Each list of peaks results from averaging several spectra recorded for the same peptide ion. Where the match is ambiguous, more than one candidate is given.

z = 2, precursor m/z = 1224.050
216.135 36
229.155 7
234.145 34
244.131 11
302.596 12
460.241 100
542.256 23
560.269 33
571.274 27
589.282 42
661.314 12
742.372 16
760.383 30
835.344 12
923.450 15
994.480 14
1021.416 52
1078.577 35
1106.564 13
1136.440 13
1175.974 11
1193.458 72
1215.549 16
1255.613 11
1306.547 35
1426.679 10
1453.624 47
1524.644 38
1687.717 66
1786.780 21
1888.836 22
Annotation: y4 (460.241) | y11 (1193.458) | y15 (1687.717) | y9 (1021.416) | y13 (1453.624) | y5 (589.282) | y14 (1524.644) | y2-H2O (216.135) | y12 (1306.547) | y2 (234.145) | b5 (560.269) | b7 (760.383) | y5-H2O (571.274) | b5-H2O (542.256) | y16 (1786.780) | parent-NH3^2 (1215.549) | b8 (923.450) | b9 (994.480) | y10 (1136.440) | b6 (661.314) | y7 (835.344) | b13 (1426.679)
Peptide call: DTSKQTVYAFLGDGEMDEPESK
Confidence in the match: 99%
Mods: none | Calculated mass: 2446.0846 Da | Matched intensity: 85% | Protein: Pyruvate dehydrogenase E1 component (aceE, P0AFG8) | Location: 219-240 | Species: Escherichia coli | Order taken from the database: D1-Q5, G14-E15, M16-D17, P19-E20, S21-K22

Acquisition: The analysed material came from Escherichia coli. Tandem mass spectra were obtained by HCD.